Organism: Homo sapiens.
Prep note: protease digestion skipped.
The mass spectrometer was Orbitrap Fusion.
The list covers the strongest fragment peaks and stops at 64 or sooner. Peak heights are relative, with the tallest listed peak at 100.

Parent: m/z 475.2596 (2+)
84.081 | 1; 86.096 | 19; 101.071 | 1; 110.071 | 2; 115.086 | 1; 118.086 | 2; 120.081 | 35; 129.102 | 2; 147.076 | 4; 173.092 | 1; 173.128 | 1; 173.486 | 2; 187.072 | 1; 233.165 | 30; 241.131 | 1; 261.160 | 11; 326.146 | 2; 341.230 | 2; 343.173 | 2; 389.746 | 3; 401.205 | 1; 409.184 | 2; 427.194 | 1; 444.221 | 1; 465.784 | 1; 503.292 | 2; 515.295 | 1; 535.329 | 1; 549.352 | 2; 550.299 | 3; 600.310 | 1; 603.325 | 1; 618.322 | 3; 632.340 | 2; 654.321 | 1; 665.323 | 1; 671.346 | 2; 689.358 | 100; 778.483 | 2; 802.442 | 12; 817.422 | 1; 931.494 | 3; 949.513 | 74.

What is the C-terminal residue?
Alanine (A).

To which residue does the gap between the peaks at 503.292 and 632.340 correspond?
Spacing 129.048 -> glutamate (E), residue mass 129.043.

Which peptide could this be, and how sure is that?
FIGERTVGA
Certainty: very high

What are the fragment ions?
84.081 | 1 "unknown"; 86.096 | 19 "imm. L/I"; 101.071 | 1 "unknown"; 110.071 | 2 "unknown"; 115.086 | 1 "unknown"; 118.086 | 2 "unknown"; 120.081 | 35 "imm. F"; 129.102 | 2 "unknown"; 147.076 | 4 "y2"; 173.092 | 1 "unknown"; 173.128 | 1 "unknown"; 173.486 | 2 "unknown"; 187.072 | 1 "int. GE"; 233.165 | 30 "a2"; 241.131 | 1 "unknown"; 261.160 | 11 "b2"; 326.146 | 2 "unknown"; 341.230 | 2 "unknown"; 343.173 | 2 "int. GER"; 389.746 | 3 "unknown"; 401.205 | 1 "unknown"; 409.184 | 2 "unknown"; 427.194 | 1 "unknown"; 444.221 | 1 "int. GERT"; 465.784 | 1 "unknown"; 503.292 | 2 "y5"; 515.295 | 1 "unknown"; 535.329 | 1 "unknown"; 549.352 | 2 "unknown"; 550.299 | 3 "unknown"; 600.310 | 1 "unknown"; 603.325 | 1 "b5"; 618.322 | 3 "unknown"; 632.340 | 2 "y6"; 654.321 | 1 "unknown"; 665.323 | 1 "unknown"; 671.346 | 2 "y7-H2O"; 689.358 | 100 "y7"; 778.483 | 2 "unknown"; 802.442 | 12 "y8"; 817.422 | 1 "unknown"; 931.494 | 3 "unknown"; 949.513 | 74 "prec".

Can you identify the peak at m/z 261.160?
At m/z 261.160: b2, corresponding to the first 2 residues (FI), charge 1+.

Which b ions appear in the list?
b2 and b5.